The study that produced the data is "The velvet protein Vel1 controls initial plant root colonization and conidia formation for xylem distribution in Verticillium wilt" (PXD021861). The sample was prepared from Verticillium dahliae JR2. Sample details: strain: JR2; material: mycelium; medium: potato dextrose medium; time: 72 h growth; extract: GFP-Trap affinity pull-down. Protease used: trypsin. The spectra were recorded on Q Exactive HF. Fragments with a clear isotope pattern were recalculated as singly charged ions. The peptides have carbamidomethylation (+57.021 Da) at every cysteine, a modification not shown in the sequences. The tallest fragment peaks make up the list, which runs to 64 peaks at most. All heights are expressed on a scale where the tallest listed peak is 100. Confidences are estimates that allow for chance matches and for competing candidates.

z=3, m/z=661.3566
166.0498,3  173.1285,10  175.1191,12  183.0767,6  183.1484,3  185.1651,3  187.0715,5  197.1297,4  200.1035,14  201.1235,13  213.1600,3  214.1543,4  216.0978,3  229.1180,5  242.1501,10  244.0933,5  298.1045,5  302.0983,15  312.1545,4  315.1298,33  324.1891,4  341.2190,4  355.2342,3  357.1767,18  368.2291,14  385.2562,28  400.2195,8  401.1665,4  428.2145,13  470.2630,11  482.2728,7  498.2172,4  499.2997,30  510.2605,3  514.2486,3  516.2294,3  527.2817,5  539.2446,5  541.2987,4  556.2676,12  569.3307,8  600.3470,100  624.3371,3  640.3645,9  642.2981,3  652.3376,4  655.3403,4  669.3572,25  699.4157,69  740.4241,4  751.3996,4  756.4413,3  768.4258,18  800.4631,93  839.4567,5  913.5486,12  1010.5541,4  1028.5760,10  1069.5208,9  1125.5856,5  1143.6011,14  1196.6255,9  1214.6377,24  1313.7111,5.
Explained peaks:
y1 +R 175.12
y3 +PI 385.26
y4 +N 499.30
y5 +T 600.35
y6 +V 699.42
y7 +T 800.46
y8 +L 913.55
y9 +D 1028.58
y10 +D 1143.60
y11 +A 1214.64
y12 +V 1313.71
b2 +AQ 200.10
b3 +D 315.13
b4 +I 428.21
b5 +Q 556.27
b6 +L 669.36
b7 +V 768.43
b8 +A 839.46
b10 +DD 1069.52
y3-NH3 368.23
y4-NH3 482.27
y10-H2O 1125.59
y11-H2O 1196.63
b2-NH3 183.08
b3-NH3 298.10
b5-NH3 539.24
b7-NH3 751.40
a4 400.22
TV-CO internal 173.13
LV-CO internal 185.17
AD internal 187.07
TV internal 201.12
LV internal 213.16
IQ-CO internal 214.15
TN internal 216.10
DI internal 229.12
IQ internal 242.15
QD internal 244.09
ADD internal 302.10
QLV internal 341.22
IQL internal 355.23
QDI internal 357.18
VADD internal 401.17
DIQL internal 470.26
Call: AQDIQLVADDLTVTNPIR
Est. probability: 99%
Other contenders: none found
Chemical formula: C85H144N24O30
Monoisotopic mass: 1981.0480 Da
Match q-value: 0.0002
From protein: Enolase (BJF96_g7533, A0A2J8FR21)
Position in protein: 314-331
Species: Verticillium dahliae
Measured neutral mass: 1981.048 Da